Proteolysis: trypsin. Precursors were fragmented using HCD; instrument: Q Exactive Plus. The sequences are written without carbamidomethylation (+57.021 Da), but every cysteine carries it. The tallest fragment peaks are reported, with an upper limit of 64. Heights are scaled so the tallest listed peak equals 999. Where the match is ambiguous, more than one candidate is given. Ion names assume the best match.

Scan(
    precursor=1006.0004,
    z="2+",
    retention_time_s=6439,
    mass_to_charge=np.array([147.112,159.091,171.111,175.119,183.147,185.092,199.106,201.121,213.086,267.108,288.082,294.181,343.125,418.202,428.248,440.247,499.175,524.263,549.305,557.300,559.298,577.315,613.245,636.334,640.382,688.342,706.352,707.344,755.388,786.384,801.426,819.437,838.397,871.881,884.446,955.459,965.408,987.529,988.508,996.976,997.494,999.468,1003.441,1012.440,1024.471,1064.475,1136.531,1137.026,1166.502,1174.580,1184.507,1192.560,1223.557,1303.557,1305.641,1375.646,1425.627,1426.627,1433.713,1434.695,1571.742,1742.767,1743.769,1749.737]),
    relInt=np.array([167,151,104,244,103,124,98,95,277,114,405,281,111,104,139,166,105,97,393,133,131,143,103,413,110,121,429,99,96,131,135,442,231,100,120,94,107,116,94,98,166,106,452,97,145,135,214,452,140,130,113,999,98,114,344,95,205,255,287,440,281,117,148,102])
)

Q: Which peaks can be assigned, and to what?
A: y1 at 147.112; y2 at 294.181; y5 at 549.305; y6 at 636.334; y8 at 838.397; y9 at 1024.471; y11 at 1192.560; y12 at 1305.641; y13 at 1434.695; y14 at 1571.742; y14++ at 786.384; y17++ at 955.459; b2 at 199.106; b4 at 440.247; b5 at 577.315; b6 at 706.352; b7 at 819.437; b9 at 987.529; b12 at 1375.646; b12++ at 688.342; b5-H2O at 559.298; b7-H2O at 801.426; a2 at 171.111; parent-H2O++ at 996.976; parent-NH3++ at 997.494; int. SP at 185.092; int. HE at 267.108; W immonium at 159.091

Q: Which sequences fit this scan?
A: TPLQHELPAWSDSPSAFK
Match confidence: 0.99

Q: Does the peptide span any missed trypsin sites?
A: No.

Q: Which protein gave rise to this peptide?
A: 5'-nucleotidase domain-containing protein 3 (Nt5dc3, Q3UHB1), residues 519 to 536.